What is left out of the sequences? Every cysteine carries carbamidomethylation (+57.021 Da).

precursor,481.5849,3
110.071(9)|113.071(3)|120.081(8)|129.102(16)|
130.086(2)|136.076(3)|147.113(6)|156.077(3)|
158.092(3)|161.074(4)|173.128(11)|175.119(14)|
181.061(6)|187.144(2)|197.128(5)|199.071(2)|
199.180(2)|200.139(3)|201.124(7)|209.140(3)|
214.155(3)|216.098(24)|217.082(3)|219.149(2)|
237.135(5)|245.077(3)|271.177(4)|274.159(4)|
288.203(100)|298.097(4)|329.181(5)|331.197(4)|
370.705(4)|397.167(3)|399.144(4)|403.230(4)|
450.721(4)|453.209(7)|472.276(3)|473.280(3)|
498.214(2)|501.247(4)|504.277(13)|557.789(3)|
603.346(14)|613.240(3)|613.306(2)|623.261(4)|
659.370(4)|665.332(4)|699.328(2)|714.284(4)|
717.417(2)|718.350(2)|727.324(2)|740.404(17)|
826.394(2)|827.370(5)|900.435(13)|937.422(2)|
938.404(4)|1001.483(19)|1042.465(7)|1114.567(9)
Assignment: ISQLTCHVTDIR
ID confidence: firm
Also possible: none
Calculated mass: 1441.7347 Da | Mass error: -1.3 ppm | Explained intensity: 71% | Bond coverage: 11 of 11
Assigned peaks: 175.119 -> y1; 288.203 -> y2; 403.230 -> y3; 504.277 -> y4; 603.346 -> y5; 740.404 -> y6; 370.705 -> y6^2; 900.435 -> y7; 450.721 -> y7^2; 1001.483 -> y8; 501.247 -> y8^2; 1114.567 -> y9; 557.789 -> y9^2; 665.332 -> y11^2; 201.124 -> b2; 329.181 -> b3; 158.092 -> y1-NH3; 271.177 -> y2-NH3; 613.306 -> y10-NH3^2; 173.128 -> a2; 199.071 -> int TD-H2O; 209.140 -> int HV-CO; 216.098 -> int SQ; 217.082 -> int TD; 237.135 -> int HV; 298.097 -> int CH; 397.167 -> int CHV; 399.144 -> int TCH; 453.209 -> int HVTD; 498.214 -> int TCHV; 110.071 -> Imm-H

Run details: Material from Homo sapiens was analysed. The sample: clinical group: histologically normal; time: adult; material: frontal cortex; extract: basic reversed-phase peptide fractionation; method: basic reversed-phase fractionation, LTQ Orbitrap Elite; fraction: 13. Ion dissociation was performed by HCD.